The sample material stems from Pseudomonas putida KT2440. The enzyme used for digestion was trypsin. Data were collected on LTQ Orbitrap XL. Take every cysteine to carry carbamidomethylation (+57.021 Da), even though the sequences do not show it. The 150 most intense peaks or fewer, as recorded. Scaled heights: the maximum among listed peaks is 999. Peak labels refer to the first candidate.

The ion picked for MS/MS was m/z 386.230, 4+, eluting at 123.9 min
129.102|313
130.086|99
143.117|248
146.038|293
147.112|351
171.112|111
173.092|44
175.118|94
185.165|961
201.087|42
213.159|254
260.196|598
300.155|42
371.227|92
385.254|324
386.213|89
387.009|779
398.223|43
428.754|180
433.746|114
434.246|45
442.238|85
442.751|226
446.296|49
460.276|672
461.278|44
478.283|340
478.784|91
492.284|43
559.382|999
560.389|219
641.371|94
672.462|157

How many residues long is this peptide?
Peptide length = 15 residues.

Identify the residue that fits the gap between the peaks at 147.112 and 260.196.
The residue matching the gap of 113.084 is leucine or isoleucine (L/I), residue mass 113.084.

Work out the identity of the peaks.
y1+ +K = 147.11, y2+ +L = 260.20, y4+ +AE = 460.28, b4+ = 442.24, b6+ +KA = 641.37, b9++ +TAA = 442.75, b10++ +V = 492.28, y1-H2O+ = 129.10, y1-NH3+ = 130.09, y3-H2O+ = 371.23, b8-H2O++ = 398.22, b9-H2O++ = 433.75, GI-CO internal = 143.12, GI internal = 171.11, AT internal = 173.09, AE internal = 201.09, VAE internal = 300.16, b9-H2O++ M+1 = 434.25, y4+ M+1 = 461.28

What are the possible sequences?
RGIDKATAAVVAELK [99%]

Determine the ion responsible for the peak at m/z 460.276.
The identity of the m/z 460.276 peak is y4+: the last 4 residues (AELK), charge 1+.